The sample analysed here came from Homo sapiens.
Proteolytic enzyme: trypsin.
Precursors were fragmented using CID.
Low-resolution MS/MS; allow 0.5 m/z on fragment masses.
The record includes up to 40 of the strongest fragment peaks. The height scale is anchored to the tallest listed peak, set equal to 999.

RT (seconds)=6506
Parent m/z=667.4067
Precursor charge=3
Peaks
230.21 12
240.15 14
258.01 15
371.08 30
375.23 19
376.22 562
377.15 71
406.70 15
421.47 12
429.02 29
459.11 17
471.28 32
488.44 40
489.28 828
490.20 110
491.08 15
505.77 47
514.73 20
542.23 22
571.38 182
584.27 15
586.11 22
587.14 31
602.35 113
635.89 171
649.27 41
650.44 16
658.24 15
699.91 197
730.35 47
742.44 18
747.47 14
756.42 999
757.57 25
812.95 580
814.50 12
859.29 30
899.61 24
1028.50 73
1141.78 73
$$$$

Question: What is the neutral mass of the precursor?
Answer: 1999.198 Da, found by subtracting 1.00728 from the m/z and multiplying the difference by 3.

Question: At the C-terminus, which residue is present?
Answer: Lysine (K).

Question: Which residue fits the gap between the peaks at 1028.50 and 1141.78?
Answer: The spacing of 113.28 matches leucine or isoleucine (L/I), whose residue mass is 113.08.

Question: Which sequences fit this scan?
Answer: [TMT6plex]-NLELLSEIEQLIK[TMT6plex]
Probability correct: 99%

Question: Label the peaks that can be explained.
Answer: 376.22 y1, 377.15 y1 M+1, 471.28 y2-H2O, 489.28 y2, 490.20 y2 M+1, 505.77 b7-H2O^2+, 542.23 y7-H2O^2+, 571.38 b8^2+, 602.35 y3, 635.89 b9^2+, 699.91 b10^2+, 730.35 y4, 756.42 b11^2+, 812.95 b12^2+, 859.29 y5, 899.61 b6, 1028.50 b7, 1141.78 b8

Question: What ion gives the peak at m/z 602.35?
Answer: Peak at m/z 602.35, assigned y3: the last 3 residues (LIK), charge 1+.

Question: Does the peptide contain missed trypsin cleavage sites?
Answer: None present.

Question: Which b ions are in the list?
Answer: b6, b7, b8, b9, b10, b11 and b12.